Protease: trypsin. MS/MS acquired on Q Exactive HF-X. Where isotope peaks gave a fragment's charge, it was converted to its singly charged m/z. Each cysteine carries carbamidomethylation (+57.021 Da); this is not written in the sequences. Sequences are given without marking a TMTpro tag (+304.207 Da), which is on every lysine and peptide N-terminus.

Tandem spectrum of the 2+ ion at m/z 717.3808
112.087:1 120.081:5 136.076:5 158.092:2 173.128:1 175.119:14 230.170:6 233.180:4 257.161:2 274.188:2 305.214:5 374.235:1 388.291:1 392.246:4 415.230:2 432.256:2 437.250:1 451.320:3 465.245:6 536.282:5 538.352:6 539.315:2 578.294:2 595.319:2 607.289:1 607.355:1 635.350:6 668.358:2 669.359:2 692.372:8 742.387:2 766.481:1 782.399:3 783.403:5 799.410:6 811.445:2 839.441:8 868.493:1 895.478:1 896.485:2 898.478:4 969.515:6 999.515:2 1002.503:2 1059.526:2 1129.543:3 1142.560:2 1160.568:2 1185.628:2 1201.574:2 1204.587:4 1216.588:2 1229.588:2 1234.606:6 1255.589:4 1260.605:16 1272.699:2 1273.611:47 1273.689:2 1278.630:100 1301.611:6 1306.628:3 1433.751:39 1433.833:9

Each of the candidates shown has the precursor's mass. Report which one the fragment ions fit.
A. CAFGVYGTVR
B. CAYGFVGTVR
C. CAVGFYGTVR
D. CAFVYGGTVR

Candidate C: CAVGFYGTVR. Tally of matched b and y ions: 12 for A, 10 for B, 16 for C and 11 for D.

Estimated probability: 0.99
Fragment assignments: 1433.751 -> parent+ | 175.119 -> y1+ | 839.441 -> b5+ | 692.372 -> b4+ | 969.515 -> y9+ | 635.350 -> b3+ | 465.245 -> b1+ | 799.410 -> y7+ | 136.076 -> immonium Y | 536.282 -> b2+ | 120.081 -> immonium F | 305.214 -> cleaved tag | 898.478 -> y8+ | 811.445 -> a5+ | 1059.526 -> b7+ | 158.092 -> y1-NH3+ | 1002.503 -> b6+ | 432.256 -> y4+ | 257.161 -> y2-NH3+ | 274.188 -> y2+ | 1160.568 -> b8+ | 415.230 -> y4-NH3+ | 595.319 -> y5+ | 578.294 -> y5-NH3+ | 742.387 -> y6+ | 1142.560 -> b8-H2O+ | 607.355 -> a3+ | 437.250 -> a1+ | 112.087 -> immonium R-NH3